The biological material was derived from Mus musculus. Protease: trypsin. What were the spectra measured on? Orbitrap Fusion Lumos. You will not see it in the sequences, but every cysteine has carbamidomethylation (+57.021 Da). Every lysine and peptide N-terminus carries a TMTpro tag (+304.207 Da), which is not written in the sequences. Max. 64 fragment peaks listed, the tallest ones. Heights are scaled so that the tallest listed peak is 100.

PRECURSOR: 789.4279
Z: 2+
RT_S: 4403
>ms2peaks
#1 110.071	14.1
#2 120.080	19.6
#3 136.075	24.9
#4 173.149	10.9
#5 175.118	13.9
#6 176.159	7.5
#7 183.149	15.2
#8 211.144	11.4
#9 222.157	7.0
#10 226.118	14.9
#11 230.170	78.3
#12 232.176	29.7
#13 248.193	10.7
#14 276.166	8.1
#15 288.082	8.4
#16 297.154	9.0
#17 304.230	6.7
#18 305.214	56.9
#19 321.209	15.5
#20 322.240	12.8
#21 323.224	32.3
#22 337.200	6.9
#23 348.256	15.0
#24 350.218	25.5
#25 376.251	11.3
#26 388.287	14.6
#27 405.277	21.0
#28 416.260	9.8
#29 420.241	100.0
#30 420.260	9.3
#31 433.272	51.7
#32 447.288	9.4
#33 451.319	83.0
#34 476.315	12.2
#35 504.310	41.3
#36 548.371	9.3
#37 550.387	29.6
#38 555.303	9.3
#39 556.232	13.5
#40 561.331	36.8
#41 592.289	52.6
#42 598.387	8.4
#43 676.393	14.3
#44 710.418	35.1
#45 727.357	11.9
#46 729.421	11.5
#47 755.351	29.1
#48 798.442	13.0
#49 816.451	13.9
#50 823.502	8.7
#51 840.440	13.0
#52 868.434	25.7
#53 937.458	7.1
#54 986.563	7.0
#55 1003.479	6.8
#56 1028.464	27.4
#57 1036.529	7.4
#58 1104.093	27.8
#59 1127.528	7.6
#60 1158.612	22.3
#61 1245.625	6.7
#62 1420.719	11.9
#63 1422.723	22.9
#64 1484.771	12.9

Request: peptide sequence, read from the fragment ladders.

The 2+ precursor ion, m/z 789.4279, has neutral mass 1576.841 Da.

y series, read from the C-terminus, starting from water plus a proton (19.018):
y1 451.319: +432.301 = K(+304.21)
y2 550.387: +99.068 = V
y3 710.418: +160.031 = C(+57.02)
y4 823.502: +113.084 = L/I
y5 986.563: +163.061 = Y
y7 1158.612: +172.049 = a gap, perhaps D + G
MH+ exceeds the last y ion by 419.24, corresponding to maybe D, after taking off the terminal +304.21

b ions in order from the N-terminus, measured from a proton (1.007):
b1 420.241: +419.234 = maybe D, after taking off the terminal +304.21
b3 592.289: +172.048 = a gap, perhaps D + G
b4 755.351: +163.062 = Y
b5 868.434: +113.083 = L/I
b6 1028.464: +160.030 = C(+57.02)
b7 1127.528: +99.064 = V
Remainder from the last b ion to MH+ minus water: 432.31 = K(+304.21)

That gives [419.234 Da][172.048 Da]YLCVK; these steps do not settle the rest. I and L are not distinguished.

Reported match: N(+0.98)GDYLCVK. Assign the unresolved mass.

Gap 419.234 -> (+304.21)-N(+0.98) (419.234)
Gap 172.048 -> GD (172.048)
Peptide mass: 1576.842 Da (calculated).

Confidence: confident
Annotation:
m/z 136.075: imm(Y)
m/z 305.214: whole tag
m/z 420.241: b1
m/z 451.319: y1
m/z 550.387: y2
m/z 592.289: b3
m/z 710.418: y3
m/z 727.357: a4
m/z 755.351: b4
m/z 823.502: y4
m/z 840.440: a5
m/z 868.434: b5
m/z 986.563: y5
m/z 1028.464: b6
m/z 1127.528: b7
m/z 1158.612: y7